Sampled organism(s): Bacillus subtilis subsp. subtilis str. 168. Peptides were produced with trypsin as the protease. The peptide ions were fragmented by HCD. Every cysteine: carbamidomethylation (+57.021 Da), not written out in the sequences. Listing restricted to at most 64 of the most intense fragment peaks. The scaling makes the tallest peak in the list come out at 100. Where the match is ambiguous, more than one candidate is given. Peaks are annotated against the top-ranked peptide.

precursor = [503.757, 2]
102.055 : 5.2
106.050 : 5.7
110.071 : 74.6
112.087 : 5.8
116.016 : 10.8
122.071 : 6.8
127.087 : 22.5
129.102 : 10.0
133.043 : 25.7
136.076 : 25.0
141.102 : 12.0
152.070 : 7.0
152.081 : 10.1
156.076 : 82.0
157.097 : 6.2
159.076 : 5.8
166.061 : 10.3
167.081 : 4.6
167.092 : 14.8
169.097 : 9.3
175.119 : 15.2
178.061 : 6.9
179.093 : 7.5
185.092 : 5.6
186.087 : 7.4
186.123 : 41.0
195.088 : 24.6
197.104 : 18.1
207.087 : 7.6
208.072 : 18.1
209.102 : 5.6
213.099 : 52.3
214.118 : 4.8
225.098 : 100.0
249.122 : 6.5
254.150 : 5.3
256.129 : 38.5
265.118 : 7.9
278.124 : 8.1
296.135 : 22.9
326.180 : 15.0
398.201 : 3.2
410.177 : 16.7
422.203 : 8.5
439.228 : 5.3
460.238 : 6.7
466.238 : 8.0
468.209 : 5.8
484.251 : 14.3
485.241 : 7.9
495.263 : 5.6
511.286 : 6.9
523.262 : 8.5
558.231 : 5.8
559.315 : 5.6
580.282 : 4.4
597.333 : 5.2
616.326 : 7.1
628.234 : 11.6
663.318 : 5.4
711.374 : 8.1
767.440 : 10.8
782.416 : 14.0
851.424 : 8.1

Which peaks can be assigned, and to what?
156.076 y1 +H; 213.099 y2 +G; 326.180 y3 +I; 484.251 y5 +GT; 597.333 y6 +I; 711.374 y7 +N; 782.416 y8 +A; 460.238 y9 2+ +H; 225.098 b2 +SH; 296.135 b3 +A; 410.177 b4 +N; 523.262 b5 +I; 580.282 b6 +G; 195.088 y2-H2O; 466.238 y5-H2O; 207.087 b2-H2O; 278.124 b3-H2O; 663.318 b7-H2O; 197.104 a2; 495.263 a5; 159.076 int GT; 186.087 int AN; 209.102 int HA; 110.071 imm H

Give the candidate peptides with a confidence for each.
{"SHANIGTIGH": 0.99}

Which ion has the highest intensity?
At m/z 225.098: b2, corresponding to the first 2 residues (SH), charge 1+.